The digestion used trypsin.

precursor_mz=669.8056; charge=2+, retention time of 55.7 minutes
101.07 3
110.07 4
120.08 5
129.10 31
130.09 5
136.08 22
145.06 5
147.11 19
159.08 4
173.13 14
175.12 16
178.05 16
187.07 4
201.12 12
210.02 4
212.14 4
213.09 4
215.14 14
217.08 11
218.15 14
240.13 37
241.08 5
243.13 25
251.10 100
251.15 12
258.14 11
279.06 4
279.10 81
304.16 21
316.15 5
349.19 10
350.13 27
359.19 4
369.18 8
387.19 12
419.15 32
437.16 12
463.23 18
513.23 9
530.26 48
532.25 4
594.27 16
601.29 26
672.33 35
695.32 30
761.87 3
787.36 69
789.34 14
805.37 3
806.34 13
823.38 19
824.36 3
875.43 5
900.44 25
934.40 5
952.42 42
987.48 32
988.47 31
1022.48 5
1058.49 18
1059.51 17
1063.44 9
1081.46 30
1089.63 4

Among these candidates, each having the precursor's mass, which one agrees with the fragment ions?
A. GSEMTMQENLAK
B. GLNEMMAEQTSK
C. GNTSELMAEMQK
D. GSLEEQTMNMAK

Option D: GSLEEQTMNMAK.

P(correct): 99%
Annotated peaks: 101.07 (Q immonium); 129.10 (y1-H2O); 130.09 (y1-NH3); 145.06 (b2); 147.11 (y1); 201.12 (y2-NH3); 218.15 (y2); 240.13 (b3-H2O); 258.14 (b3); 349.19 (y3); 359.19 (a4); 369.18 (b4-H2O); 387.19 (b4); 463.23 (y4); 594.27 (y5); 695.32 (y6); 805.37 (y7-H2O); 806.34 (y7-NH3); 823.38 (y7); 934.40 (y8-H2O); 952.42 (y8); 1063.44 (y9-H2O); 1081.46 (y9)